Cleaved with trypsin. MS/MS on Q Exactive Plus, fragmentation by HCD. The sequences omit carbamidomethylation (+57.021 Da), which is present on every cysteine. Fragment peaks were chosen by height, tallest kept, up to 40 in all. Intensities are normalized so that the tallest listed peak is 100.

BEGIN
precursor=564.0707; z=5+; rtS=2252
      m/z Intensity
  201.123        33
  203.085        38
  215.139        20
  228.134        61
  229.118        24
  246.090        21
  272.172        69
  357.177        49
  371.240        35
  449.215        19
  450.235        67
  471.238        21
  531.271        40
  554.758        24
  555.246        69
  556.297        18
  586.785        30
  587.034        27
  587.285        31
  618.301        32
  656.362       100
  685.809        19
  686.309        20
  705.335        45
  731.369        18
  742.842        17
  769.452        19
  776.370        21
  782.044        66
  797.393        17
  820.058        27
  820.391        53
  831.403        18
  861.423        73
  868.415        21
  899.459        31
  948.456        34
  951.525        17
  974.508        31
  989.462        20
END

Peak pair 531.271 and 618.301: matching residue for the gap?
Taking the difference yields 87.030, in agreement with serine (S), residue mass 87.032.

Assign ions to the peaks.
b3 = 228.13, y2 = 272.17, y3 = 371.24, internal-PVDH = 449.22, y4 = 531.27, y5 = 618.30, y6 = 705.34, y22³⁺ = 782.04, y23³⁺ = 820.06, y23³⁺ isotope = 820.39, y16²⁺ = 831.40, y8 = 861.42, y18²⁺ = 948.46, y9 = 974.51

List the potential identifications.
GVAMNPVDHPHGGGNHQHIGVSSCVPR
Est. probability: 99%
Could also be: none close

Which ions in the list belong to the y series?
y2, y3, y4, y5, y6, y8, y9, y16, y18, y22 and y23.

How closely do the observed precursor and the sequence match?
With a calculated m/z of 564.0701, the error comes to +1.0 ppm.

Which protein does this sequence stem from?
Ribosomal protein L8 (GL50803_0016086, E2RTN4, Giardia intestinalis), residues 201 to 227.

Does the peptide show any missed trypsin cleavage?
No, none.